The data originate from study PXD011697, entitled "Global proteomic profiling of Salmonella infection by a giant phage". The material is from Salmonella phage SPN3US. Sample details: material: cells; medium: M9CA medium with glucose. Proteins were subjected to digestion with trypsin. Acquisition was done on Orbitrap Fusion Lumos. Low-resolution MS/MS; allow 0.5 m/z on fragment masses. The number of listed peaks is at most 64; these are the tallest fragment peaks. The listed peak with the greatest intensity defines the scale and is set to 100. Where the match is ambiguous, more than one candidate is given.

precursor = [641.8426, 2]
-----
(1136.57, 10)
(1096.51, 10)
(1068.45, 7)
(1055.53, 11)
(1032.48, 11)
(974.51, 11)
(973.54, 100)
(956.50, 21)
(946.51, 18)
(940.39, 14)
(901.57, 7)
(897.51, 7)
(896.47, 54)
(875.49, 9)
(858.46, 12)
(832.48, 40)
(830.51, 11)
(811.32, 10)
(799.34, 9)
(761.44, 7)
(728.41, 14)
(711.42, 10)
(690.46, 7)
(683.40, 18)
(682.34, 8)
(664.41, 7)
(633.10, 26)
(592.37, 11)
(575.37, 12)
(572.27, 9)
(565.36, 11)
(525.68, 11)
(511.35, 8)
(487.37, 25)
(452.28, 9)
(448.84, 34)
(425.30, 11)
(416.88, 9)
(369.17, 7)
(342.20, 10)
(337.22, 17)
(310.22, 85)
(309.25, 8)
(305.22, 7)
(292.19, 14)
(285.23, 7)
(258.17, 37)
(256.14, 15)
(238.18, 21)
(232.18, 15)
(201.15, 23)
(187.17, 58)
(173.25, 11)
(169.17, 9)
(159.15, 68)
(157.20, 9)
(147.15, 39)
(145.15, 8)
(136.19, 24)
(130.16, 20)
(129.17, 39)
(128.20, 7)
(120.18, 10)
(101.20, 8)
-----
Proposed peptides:
1) RKPESIFDYK: 0.99
PTMs: none
Chemical formula: C59H91N15O17
Theoretical neutral mass: 1281.6717 Da
Precursor mass error: -0.8 ppm
Share of listed intensity explained: 37%
Bond coverage: 7 of 9
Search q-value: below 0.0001
Species: Salmonella phage
Neutral mass: 1281.671 Da
Residues the ladder does not order: R1-K2, S5-I6
Annotated peaks:
* 147.15 = y1
* 310.22 = y2
* 425.30 = y3
* 572.27 = y4
* 901.57 = y7
* 285.23 = b2
* 511.35 = b4
* 711.42 = b6
* 858.46 = b7
* 973.54 = b8
* 1136.57 = b9
* 292.19 = y2-18
* 956.50 = b8-17
* 129.17 = a1
* 633.10 = prec-18^2
* 120.18 = imm. F
* 136.19 = imm. Y
* 974.51 = b8 iso1